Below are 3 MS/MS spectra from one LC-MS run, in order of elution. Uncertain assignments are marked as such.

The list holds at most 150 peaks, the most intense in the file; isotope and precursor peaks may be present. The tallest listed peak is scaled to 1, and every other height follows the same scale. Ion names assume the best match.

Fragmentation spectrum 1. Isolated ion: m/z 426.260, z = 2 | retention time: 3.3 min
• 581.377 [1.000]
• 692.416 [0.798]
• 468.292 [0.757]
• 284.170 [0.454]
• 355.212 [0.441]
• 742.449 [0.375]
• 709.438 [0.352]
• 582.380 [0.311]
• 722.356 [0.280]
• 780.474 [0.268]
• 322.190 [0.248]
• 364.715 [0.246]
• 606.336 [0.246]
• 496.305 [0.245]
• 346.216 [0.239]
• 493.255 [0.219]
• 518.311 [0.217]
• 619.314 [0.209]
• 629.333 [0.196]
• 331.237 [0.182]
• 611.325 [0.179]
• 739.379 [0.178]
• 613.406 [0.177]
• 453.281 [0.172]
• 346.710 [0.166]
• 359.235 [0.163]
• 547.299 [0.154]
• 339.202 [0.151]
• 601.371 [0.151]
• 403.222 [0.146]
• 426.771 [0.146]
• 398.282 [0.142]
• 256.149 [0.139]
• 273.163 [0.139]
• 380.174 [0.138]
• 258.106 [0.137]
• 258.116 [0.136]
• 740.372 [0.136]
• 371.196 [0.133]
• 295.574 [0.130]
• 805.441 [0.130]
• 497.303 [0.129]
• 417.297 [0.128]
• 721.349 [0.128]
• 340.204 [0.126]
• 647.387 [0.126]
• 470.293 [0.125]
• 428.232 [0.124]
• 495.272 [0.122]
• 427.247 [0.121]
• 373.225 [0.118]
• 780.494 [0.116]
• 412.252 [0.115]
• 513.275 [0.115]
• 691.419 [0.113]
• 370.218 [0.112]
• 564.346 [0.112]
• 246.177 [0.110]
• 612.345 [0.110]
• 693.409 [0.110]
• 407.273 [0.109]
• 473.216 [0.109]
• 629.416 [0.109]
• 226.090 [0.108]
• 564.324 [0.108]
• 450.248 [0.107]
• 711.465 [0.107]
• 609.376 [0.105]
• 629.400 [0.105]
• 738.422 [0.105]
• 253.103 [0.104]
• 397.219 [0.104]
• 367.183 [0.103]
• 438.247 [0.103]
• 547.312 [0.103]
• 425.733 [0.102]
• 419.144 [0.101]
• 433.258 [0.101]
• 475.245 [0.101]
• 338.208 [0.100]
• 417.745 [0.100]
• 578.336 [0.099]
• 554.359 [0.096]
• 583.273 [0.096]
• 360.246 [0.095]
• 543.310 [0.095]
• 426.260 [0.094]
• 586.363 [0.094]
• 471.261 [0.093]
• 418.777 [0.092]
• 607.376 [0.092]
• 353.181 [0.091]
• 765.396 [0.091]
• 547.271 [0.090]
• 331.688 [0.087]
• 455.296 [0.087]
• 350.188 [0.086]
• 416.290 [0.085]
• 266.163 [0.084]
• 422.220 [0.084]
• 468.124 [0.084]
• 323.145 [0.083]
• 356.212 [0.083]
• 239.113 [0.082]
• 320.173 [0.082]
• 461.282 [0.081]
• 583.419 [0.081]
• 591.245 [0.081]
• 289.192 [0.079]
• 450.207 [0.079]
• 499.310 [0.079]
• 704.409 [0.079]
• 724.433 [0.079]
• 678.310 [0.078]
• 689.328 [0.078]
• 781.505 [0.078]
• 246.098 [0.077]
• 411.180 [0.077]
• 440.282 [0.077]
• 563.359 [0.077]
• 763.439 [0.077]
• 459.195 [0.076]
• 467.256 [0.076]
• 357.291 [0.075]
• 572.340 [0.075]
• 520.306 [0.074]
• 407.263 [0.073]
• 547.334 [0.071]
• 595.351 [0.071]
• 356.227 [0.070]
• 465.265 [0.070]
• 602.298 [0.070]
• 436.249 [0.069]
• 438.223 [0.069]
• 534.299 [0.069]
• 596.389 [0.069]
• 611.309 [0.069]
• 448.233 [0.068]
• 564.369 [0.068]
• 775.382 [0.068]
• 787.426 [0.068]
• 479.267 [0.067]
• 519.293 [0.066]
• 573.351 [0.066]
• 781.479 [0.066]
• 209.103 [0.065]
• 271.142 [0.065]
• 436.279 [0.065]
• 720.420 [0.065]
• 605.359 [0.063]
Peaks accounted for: y5 at 581.38; y6-NH3 at 692.42; y4 at 468.29; y2 at 284.17; y3 at 355.21; y6 at 709.44; y5 isotope at 582.38; y7 at 780.47; int LAH at 322.19; y6-NH3++ at 346.71; y5-NH3 at 564.35; precursor-NH3++ at 417.75; precursor++ at 426.26; y2-H2O at 266.16; y3 isotope at 356.21; y7-NH3 at 763.44; y7 isotope at 781.48; b3 at 271.14
Best candidate: AAQLLAHK
ID confidence: 95%
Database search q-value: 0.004
Stretches of unproven order: H7-K8

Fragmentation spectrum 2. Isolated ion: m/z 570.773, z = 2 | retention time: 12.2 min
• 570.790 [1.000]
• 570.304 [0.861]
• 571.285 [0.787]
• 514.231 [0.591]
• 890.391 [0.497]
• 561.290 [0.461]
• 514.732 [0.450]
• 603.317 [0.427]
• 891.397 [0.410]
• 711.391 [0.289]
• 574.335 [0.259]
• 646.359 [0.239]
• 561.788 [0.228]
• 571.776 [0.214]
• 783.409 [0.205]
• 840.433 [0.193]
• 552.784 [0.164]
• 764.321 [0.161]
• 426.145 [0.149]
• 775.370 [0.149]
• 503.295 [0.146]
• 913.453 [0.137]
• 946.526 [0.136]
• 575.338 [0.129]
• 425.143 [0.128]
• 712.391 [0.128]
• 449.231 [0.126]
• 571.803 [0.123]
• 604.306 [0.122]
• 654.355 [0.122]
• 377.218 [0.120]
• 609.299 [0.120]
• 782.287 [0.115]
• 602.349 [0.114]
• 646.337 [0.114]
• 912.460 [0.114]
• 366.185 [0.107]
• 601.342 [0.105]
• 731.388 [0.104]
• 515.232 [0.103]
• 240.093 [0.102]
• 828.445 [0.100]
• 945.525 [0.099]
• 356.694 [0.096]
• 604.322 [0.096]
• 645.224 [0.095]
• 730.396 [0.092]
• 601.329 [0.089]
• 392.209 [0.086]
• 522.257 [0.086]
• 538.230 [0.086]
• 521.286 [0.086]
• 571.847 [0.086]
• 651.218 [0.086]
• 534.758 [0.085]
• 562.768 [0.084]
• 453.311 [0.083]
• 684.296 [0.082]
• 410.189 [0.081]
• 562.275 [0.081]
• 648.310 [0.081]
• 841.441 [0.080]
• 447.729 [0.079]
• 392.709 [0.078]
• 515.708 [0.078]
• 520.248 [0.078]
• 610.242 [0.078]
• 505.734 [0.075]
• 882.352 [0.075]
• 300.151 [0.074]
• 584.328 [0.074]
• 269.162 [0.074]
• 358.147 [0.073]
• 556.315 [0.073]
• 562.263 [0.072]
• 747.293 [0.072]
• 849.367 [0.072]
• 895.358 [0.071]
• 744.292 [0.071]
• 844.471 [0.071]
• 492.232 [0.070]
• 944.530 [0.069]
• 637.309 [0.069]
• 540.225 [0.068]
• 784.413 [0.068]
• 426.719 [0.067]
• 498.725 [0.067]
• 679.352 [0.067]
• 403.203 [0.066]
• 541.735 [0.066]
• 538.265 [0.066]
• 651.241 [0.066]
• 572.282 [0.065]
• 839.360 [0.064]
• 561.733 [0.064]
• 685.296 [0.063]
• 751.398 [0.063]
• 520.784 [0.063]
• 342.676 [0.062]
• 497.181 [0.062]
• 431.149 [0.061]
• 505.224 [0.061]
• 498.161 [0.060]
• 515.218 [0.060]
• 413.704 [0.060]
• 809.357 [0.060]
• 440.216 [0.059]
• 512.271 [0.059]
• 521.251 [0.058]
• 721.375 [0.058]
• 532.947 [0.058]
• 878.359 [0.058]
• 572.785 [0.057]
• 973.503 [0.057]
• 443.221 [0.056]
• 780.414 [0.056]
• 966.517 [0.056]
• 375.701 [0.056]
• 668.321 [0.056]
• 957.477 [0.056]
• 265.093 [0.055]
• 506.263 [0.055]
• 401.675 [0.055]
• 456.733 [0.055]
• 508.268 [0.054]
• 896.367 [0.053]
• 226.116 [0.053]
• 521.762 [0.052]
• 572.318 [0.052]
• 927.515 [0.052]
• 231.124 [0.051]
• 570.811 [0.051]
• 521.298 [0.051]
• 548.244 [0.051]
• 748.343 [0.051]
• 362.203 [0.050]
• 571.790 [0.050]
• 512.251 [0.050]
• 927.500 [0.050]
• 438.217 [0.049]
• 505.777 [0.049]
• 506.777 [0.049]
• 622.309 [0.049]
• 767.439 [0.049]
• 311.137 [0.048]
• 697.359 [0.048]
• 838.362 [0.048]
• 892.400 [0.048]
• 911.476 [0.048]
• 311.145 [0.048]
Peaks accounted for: -
Best candidate: unassigned

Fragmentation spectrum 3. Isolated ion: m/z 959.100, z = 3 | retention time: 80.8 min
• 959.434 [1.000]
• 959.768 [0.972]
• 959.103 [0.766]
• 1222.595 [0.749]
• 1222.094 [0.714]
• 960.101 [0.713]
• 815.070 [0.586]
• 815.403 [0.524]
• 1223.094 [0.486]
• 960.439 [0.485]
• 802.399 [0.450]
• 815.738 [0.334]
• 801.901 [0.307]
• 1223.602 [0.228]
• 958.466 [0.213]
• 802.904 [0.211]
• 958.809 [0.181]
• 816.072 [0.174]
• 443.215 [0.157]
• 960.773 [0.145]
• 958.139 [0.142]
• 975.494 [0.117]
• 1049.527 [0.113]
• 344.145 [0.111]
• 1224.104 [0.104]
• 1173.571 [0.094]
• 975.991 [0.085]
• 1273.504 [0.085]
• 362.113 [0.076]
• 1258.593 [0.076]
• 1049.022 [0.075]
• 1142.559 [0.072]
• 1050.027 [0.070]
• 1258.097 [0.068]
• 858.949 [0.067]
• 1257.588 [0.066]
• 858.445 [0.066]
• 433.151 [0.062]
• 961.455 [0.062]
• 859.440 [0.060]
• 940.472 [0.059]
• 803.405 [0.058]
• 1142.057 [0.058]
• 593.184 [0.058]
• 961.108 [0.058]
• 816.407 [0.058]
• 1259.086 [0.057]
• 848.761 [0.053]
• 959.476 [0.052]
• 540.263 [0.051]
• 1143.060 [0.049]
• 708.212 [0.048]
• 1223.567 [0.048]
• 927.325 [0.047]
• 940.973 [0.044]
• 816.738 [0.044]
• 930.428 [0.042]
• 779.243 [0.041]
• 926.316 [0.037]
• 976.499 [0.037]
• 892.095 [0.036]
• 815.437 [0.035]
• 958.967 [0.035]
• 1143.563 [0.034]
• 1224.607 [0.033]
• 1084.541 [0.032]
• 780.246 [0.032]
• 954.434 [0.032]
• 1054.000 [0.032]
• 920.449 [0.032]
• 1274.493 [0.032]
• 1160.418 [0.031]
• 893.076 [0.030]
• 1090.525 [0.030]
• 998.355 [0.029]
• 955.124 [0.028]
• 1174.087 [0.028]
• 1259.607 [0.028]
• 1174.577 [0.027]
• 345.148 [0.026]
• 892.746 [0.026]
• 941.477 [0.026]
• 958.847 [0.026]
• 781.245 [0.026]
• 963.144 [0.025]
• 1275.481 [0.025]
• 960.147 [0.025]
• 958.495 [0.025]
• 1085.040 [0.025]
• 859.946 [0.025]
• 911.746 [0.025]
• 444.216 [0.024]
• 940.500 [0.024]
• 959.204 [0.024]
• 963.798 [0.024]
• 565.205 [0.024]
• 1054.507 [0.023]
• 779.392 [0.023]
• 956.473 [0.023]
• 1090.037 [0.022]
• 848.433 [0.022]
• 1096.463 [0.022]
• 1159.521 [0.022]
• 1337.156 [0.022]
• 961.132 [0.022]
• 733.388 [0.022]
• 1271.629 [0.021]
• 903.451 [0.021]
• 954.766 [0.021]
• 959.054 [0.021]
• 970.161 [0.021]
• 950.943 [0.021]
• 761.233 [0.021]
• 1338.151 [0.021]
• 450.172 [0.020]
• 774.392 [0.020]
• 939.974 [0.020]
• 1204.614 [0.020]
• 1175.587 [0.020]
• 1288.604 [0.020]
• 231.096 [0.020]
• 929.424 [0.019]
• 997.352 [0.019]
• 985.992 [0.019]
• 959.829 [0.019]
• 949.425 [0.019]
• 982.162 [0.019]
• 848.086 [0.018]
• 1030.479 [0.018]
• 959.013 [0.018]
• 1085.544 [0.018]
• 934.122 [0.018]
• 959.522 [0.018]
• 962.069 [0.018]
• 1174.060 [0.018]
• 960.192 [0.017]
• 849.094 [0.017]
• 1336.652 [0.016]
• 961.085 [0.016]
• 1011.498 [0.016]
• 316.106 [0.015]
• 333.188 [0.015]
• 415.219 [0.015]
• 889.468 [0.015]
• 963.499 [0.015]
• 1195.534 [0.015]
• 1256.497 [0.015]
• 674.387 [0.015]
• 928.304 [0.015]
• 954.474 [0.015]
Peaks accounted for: -
Best candidate: unassigned

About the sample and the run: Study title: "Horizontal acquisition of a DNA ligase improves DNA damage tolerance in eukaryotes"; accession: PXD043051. The biological material was derived from Adineta vaga. The sample: material: whole animal soluble protein extract. The digest was prepared with trypsin. The mass spectrometer used for acquisition was timsTOF Pro.